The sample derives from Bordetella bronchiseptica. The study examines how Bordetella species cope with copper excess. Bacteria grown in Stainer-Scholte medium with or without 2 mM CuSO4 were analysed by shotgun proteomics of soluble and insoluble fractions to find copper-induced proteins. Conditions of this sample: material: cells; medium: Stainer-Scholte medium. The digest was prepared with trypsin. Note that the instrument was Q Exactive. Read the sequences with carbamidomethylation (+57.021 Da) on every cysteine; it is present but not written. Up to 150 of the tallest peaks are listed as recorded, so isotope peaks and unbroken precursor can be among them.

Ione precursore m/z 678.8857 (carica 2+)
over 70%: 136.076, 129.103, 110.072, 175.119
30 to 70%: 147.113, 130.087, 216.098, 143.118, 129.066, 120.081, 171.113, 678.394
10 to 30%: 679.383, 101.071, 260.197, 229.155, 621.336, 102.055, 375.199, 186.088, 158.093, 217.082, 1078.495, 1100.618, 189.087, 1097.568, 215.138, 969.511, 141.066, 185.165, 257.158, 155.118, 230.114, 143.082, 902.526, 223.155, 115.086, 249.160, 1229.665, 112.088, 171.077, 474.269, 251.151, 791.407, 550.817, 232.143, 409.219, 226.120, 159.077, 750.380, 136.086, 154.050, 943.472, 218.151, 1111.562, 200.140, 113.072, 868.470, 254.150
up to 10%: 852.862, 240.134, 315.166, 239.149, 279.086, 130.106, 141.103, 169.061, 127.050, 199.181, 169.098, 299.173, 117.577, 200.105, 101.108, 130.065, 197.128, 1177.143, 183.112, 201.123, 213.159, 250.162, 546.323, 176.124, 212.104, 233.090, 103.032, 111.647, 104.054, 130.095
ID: KGAPTGWGLTQIK
Confidence: 0.99
Mods: none
Molecular formula: C62H101N17O17
Cleavages seen: 6 of 12
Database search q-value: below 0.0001
Protein: Cys/Met metabolism PLP-dependent enzyme (L490_1772, A0ABR4RBZ9)
Order not shown by the fragments: K1-A3, P4-T5, G6-L9
Peak assignments: 147.113: y1 | 260.197: y2 | 902.526: y8 | 1100.618: y10 | 550.817: y10++ | 257.158: b3 | 868.470: b9 | 969.511: b10 | 1097.568: b11 | 129.103: y1-H2O | 130.087: y1-NH3 | 169.098: b2-NH3 | 239.149: b3-H2O | 240.134: b3-NH3 | 101.108: a1 | 101.071: imm(Q)
Further peaks fit a co-eluting peptide: SEGGMM(+15.99)EFVAER [z=2] - 175.119: y1 | 217.082: b2 | 375.199: y3 | 474.269: y4 | 621.336: y5 | 750.380: y6